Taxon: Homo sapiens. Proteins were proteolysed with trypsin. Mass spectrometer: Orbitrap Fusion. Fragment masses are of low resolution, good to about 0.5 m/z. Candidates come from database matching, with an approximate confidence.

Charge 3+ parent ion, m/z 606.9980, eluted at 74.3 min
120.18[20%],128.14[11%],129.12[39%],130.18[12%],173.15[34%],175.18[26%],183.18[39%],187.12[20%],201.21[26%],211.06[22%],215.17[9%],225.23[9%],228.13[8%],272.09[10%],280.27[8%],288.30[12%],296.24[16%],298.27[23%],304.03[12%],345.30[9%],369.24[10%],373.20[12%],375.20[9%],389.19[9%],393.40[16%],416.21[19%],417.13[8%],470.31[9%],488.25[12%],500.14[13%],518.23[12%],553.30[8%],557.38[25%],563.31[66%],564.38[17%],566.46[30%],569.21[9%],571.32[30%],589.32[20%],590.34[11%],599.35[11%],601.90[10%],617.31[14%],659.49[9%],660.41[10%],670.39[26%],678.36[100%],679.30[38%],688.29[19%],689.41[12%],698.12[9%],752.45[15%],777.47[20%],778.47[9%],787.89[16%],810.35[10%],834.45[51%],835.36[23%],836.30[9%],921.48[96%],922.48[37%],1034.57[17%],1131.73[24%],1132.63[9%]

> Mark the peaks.
y1 +R: 175.18
y2 +L: 288.30
y3 +Q: 416.21
y4 +F: 563.31
y5 +D: 678.36
y6 +V: 777.47
y6 2+: 389.19
y7 +G: 834.45
y8 +S: 921.48
y9 +L: 1034.57
y10 +P: 1131.73
y10 2+: 566.46
y11 2+ +A: 601.90
b2 +VT: 201.21
b5 +LTC: 518.23
b6 +V: 617.31
b7 +A: 688.29
b8 2+ +P: 393.40
b12 2+: 571.32
b2-H2O: 183.18
b3-H2O: 296.24
b6-H2O: 599.35
b7-H2O: 670.39
a2: 173.15
a6: 589.32
a7 or y5-H2O: 660.41
imm. F: 120.18
y4 iso1: 564.38
y5 iso1: 679.30
y6 iso1: 778.47
y7 iso1: 835.36
y8 iso1: 922.48
y10 iso1: 1132.63

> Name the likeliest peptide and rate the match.
* VTLTCVAPLSGVDFQLR | very high

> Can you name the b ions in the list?
b2, b5, b6, b7, b8 and b12.